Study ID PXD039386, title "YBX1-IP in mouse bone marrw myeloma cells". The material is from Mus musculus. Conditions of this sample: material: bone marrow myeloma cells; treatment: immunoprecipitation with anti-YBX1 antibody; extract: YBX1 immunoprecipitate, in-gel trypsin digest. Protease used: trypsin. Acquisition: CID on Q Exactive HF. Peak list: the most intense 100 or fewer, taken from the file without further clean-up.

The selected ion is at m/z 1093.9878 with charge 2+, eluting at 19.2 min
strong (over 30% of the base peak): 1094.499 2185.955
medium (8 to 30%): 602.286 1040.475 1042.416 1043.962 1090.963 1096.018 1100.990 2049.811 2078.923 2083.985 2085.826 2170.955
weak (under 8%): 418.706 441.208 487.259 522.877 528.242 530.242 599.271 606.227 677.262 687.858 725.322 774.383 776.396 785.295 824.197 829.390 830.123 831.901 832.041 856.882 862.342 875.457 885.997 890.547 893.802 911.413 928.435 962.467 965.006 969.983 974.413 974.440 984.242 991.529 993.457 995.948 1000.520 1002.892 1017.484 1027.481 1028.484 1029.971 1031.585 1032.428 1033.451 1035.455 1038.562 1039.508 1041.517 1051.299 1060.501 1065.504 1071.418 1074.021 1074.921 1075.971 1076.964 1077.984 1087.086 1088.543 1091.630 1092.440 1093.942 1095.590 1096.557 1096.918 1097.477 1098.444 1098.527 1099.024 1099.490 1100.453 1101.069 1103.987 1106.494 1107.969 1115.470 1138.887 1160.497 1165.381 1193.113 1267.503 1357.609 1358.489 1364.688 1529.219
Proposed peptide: [Carbamidomethyl]-SPAAGSSQSSGWPNDVDAGSPR
Estimated probability: 0.35
Peaks accounted for: 602.286 y6 | 1160.497 b12 | 1027.481 y10 | 441.208 b5 | 487.259 y5 | 725.322 b8-H2O | 1028.484 y10 M+1 | 528.242 b6 | 974.413 b11 | 1357.609 y13